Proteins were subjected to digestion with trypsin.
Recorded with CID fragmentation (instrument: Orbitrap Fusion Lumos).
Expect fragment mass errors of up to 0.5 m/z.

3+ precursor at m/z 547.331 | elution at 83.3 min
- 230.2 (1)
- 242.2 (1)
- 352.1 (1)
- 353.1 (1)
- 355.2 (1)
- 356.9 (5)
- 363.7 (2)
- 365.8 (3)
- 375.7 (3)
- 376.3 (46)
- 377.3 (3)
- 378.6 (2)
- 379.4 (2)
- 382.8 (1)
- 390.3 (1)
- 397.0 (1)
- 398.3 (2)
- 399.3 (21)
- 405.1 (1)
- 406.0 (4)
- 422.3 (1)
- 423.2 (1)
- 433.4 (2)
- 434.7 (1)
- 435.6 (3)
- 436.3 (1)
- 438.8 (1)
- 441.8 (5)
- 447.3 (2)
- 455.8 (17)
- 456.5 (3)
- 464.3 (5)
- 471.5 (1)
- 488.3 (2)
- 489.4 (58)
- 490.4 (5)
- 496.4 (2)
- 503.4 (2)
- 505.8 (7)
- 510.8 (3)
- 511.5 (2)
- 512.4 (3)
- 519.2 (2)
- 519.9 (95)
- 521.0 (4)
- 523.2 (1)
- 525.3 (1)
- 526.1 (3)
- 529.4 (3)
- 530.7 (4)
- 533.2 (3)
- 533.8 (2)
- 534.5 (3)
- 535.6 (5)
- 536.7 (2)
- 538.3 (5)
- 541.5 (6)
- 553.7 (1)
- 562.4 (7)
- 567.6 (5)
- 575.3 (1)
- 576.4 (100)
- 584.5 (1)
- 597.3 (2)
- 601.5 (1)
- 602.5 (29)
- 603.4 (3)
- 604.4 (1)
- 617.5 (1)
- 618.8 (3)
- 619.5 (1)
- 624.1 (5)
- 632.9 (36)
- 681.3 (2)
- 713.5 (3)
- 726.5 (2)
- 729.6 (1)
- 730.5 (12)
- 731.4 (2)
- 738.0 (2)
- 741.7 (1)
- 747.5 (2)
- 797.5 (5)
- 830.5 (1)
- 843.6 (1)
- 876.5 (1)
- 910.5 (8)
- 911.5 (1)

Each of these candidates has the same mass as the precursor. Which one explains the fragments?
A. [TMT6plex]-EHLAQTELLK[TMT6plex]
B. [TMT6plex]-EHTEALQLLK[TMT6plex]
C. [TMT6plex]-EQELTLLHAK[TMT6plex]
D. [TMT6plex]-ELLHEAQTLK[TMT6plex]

[TMT6plex]-EHTEALQLLK[TMT6plex], listed as B. The matched b and y ions number 10 for A, 18 for B, 11 for C and 6 for D.

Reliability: very high, 99%
Peak annotations: 376.3 = y1 +K[TMT6plex], 489.4 = y2 +L, 602.5 = y3 +L, 730.5 = y4 +Q, 365.8 = y4 2+, 363.7 = b4 2+, 797.5 = b5 +A, 399.3 = b5 2+, 910.5 = b6 +L, 455.8 = b6 2+, 519.9 = b7 2+ +Q, 576.4 = b8 2+ +L, 632.9 = b9 2+ +L, 713.5 = y4-NH3, 377.3 = y1 M+1, 490.4 = y2 M+1, 603.4 = y3 M+1, 731.4 = y4 M+1, 911.5 = b6 M+1